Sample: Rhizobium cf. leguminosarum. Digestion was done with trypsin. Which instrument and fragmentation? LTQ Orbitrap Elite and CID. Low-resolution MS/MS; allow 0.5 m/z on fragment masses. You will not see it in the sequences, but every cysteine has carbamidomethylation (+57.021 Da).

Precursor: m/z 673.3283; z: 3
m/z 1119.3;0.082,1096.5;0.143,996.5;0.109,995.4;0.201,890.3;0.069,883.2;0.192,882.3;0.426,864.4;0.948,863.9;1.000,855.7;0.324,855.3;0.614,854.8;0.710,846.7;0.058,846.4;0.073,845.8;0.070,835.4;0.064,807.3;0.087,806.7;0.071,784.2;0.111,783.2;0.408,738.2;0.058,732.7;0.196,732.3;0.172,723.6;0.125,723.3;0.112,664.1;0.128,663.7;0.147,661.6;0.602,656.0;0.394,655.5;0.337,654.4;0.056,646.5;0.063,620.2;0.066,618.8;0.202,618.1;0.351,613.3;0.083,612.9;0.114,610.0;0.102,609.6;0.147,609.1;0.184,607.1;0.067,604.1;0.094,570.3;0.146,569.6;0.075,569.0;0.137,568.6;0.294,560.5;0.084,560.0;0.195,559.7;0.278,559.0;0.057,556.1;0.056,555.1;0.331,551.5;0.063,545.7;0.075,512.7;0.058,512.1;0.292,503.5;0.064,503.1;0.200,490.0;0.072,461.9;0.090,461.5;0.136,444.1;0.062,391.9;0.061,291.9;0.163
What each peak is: 555.1 y5; 783.2 y7 +ID; 882.3 y8 +V; 995.4 y9 +L; 1096.5 y10 +T; 738.2 y14^2+; 807.3 y15^2+ +H; 835.4 y16^2+ +G; 863.9 y17^2+ +G; 291.9 b2 +YQ; 461.5 b9^2+; 512.1 b10^2+ +T; 568.6 b11^2+ +L; 618.1 b12^2+ +V; 732.7 b14^2+ +ID; 854.8 b17^2+ +GTS; 503.1 b10-H2O^2+; 559.7 b11-H2O^2+; 609.1 b12-H2O^2+; 723.3 b14-H2O^2+; 845.8 b17-H2O^2+; 570.3 b17^3+ or y17-H2O^3+; 556.1 y5 isotope; 784.2 y7 isotope; 883.2 y8 isotope; 996.5 y9 isotope
What it could be:
  YQGGHNAGHTLVIDGTSYK	secure
Formula: C88H132N26O29 | Calculated mass: 2016.9654 Da | Error: -1.1 ppm | Intensity explained: 50% | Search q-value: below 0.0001 | Precursor neutral mass: 2016.963 Da